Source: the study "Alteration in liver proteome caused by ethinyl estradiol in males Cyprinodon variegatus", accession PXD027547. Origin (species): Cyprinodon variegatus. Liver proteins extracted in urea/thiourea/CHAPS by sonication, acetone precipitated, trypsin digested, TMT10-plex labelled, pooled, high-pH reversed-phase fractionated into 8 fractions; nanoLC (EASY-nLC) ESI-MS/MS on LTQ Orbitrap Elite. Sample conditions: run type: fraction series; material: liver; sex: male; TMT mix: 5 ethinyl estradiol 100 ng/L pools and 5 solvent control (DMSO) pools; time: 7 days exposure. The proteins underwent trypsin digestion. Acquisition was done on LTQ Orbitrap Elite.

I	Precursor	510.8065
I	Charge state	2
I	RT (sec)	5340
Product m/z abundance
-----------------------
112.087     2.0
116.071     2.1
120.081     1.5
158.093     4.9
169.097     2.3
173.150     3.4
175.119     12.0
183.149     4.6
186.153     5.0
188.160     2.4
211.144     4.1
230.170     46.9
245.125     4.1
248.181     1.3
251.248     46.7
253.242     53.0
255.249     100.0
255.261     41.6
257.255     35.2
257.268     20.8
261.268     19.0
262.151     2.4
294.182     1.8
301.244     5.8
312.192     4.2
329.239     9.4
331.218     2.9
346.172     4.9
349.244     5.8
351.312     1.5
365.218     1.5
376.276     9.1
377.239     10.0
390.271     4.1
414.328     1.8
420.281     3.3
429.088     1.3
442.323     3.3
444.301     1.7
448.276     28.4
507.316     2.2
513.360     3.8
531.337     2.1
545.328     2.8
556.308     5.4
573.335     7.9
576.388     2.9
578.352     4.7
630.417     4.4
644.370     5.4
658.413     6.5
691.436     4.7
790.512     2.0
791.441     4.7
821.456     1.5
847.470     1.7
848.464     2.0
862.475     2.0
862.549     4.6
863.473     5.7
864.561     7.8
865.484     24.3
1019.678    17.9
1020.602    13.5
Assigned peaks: 175.119 [y1 +R]; 262.151 [y2 +S]; 573.335 [y5 +PLT]; 644.370 [y6 +A]; 377.239 [b1 +(tmt)-F]; 448.276 [b2 +A]; 545.328 [b3 +P]; 658.413 [b4 +L]; 158.093 [y1-17]; 245.125 [y2-17]; 346.172 [y3-17]; 556.308 [y5-17]; 349.244 [a1]; 420.281 [a2]; 630.417 [a4]; 1020.602 [precursor]; 112.087 [immonium R-17]; 120.081 [immonium F]; 230.170 [whole tag]
Peptide candidates:
#1 (tmt)-FAPLTSR, probability 0.99
PTMs: a TMT 6/10/11-plex tag on the N-terminus; Molecular formula: C44[13C]4H78N11[15N]O12; Calculated monoisotopic mass: 1019.5967 Da; Matched intensity: 26%; Observed mass: 1019.598 Da; Cleavage: one end was not made by the enzyme